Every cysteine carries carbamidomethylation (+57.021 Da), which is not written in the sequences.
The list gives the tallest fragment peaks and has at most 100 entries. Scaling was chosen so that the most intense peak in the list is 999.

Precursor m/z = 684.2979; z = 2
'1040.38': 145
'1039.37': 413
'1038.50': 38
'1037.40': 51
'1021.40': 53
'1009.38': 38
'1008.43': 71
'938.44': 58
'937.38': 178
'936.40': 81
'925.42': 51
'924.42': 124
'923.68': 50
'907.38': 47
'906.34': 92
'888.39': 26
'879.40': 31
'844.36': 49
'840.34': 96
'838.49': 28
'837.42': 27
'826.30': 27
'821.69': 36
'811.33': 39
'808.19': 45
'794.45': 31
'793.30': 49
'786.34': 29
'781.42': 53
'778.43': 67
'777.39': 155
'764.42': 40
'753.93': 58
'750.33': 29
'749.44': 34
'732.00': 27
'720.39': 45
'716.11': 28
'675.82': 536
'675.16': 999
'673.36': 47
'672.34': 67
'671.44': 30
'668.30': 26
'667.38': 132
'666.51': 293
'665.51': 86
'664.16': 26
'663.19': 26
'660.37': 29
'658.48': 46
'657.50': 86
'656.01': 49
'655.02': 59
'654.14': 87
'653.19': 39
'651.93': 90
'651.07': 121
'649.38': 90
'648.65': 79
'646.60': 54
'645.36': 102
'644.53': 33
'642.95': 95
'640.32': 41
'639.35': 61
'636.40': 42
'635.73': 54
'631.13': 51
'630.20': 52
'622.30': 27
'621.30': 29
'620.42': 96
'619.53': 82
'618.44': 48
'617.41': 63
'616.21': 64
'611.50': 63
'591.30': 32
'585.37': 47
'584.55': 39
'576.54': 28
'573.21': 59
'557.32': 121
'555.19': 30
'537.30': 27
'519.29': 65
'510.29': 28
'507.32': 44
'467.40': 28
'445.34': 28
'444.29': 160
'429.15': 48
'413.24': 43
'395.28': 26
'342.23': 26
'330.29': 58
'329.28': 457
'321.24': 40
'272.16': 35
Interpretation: AGSGSACGYIDPGR
Chance of being right: 90%
Not ruled out: none
Mods: only the fixed ones | Matched intensity: 46% | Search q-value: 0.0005 | Species: Magallana gigas | Order taken from the database: A1-G2, S3-S5, P12-R14
Annotated peaks:
329.28,y3
342.23,b5-H2O
413.24,b6-H2O
444.29,y4
445.34,y4 isotope
557.32,y5
573.21,b7-H2O
591.30,b7
620.42,y12^2+
630.20,b8-H2O
675.16,precursor-H2O^2+
720.39,y6
777.39,y7
778.43,y7 isotope
793.30,b9-H2O
794.45,b9-H2O isotope
811.33,b9
906.34,b10-H2O
907.38,b10-H2O isotope
924.42,b10
925.42,b10 isotope
937.38,y8
938.44,y8 isotope
1008.43,y9
1009.38,y9 isotope
1021.40,b11-H2O
1039.37,b11
1040.38,b11 isotope

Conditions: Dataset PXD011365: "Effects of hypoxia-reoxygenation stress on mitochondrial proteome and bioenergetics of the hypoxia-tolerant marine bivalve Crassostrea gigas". The sample was prepared from Magallana gigas. Digestion protease: trypsin. Fragment m/z values are accurate only to about 0.5.